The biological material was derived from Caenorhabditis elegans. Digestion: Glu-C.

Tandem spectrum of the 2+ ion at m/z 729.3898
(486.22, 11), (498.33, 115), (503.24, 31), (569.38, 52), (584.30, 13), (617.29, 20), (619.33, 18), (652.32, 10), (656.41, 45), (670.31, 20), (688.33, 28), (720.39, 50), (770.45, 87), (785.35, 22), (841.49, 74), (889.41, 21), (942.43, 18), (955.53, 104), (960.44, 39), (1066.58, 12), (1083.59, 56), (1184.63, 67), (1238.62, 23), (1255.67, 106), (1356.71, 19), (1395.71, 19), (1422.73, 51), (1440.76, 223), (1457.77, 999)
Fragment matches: 498.33 [y4], 569.38 [y5 +A], 656.41 [y6 +S], 770.45 [y7 +N], 841.49 [y8 +A], 955.53 [y9 +N], 1083.59 [y10 +Q], 1184.63 [y11 +T], 1255.67 [y12 +A], 1356.71 [y13 +T], 503.24 [b5], 617.29 [b6 +N], 688.33 [b7 +A], 889.41 [b9 +NS], 960.44 [b10 +A], 1066.58 [y10-NH3], 584.30 [y11-NH3++], 619.33 [y12-H2O++], 486.22 [b5-NH3], 670.31 [b7-H2O], 785.35 [b8-NH3], 942.43 [b10-H2O], 720.39 [precursor-H2O++], 1457.77 [precursor]
Proposed peptides:
- TTATQNANSAPLLR | near certain
Modified residues: none; Monoisotopic mass: 1456.7634 Da; Precursor mass error: +1.1 ppm; Cleavages seen: 10 of 13; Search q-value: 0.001; Protein match: HMG box domain-containing protein (swsn-3, Q9BL39); Protein's organism: Caenorhabditis elegans; Specificity: one end was not made by the enzyme